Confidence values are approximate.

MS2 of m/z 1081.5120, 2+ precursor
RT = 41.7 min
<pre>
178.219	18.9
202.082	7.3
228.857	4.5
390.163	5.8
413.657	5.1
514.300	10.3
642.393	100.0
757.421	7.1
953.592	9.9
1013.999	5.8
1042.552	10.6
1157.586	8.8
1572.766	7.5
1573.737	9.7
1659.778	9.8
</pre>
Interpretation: TSNSLSGTQEDGLDDPRLEK, 0.90
Calculated mass: 2161.0135 Da | Error: -1.9 ppm | Intensity explained: 71% | Bonds covered: 7 of 19 | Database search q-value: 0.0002 | Neutral mass: 2161.009 Da | Specificity: one end was not made by the enzyme | Residues whose order the peaks leave open: T1-S4, G7-E10, G12-D14, P16-K20
Assignments:
m/z 202.082: int. SN
m/z 390.163: b4+
m/z 642.393: y5+
m/z 757.421: y6+
m/z 1042.552: y9+
m/z 1157.586: y10+
m/z 1572.766: y14+
m/z 1659.778: y15+

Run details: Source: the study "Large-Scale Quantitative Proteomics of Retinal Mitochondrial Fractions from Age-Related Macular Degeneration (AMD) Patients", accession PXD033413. The material is from Homo sapiens. Sample conditions: material: retinal pigment epithelium, organelle-enriched fraction; clinical group: early AMD (Minnesota Grading System stage 2). Proteins were cut into peptides with trypsin. Which instrument? Orbitrap Fusion Lumos.